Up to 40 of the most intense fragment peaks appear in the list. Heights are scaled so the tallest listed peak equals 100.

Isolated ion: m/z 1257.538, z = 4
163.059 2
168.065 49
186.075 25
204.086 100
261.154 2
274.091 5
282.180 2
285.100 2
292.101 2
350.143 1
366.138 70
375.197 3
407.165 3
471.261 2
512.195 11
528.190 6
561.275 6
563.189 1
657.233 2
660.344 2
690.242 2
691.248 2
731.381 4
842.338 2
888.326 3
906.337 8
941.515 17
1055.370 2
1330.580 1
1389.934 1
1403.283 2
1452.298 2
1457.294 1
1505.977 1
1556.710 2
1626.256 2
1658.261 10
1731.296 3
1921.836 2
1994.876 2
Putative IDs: no peptide assigned
Neutral mass: 5026.123 Da

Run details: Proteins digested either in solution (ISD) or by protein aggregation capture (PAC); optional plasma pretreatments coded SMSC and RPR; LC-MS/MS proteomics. Proteins were cut into peptides with trypsin. Tandem mass spectra were obtained by HCD.